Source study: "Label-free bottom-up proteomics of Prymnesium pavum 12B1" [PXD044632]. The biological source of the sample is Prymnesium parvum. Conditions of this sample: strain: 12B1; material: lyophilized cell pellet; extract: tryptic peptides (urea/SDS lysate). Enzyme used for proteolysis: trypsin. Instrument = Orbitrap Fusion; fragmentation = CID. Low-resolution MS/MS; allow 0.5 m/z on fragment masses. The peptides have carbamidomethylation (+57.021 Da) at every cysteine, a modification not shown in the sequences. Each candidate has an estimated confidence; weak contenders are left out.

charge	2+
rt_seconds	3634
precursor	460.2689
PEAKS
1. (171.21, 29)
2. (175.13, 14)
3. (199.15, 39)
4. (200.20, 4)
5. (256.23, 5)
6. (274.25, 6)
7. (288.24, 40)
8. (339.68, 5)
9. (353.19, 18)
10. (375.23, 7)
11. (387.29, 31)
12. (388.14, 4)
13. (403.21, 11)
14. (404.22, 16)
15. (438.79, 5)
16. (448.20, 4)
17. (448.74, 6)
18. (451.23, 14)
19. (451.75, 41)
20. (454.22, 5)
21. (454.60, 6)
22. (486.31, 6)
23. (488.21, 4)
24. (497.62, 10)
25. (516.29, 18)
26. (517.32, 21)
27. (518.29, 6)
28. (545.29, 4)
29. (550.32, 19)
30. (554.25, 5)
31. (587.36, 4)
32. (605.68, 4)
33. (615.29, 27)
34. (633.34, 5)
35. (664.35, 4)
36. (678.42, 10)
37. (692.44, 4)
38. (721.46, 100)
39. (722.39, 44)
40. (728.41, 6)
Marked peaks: y1 (175.13), y3 (404.22), y4 (517.32), y5 (664.35), y6 (721.46), b2 (199.15), b3 (256.23), b4 (403.21), b5 (516.29), b7-NH3 (728.41), a2 (171.21), a4 (375.23), p-H2O²⁺ (451.75), y4 M+1 (518.29), y6 M+1 (722.39)
Suggested sequence: VVGFLTQR
Estimated probability: 0.99
Next best: none close
Mods: none; Precursor error: -5.9 ppm; Explained intensity: 59%; Backbone bonds with an ion: 5 of 7; Organism: Prymnesium parvum; Measured neutral mass: 918.523 Da; Order not fixed by the main ion series: T6-Q7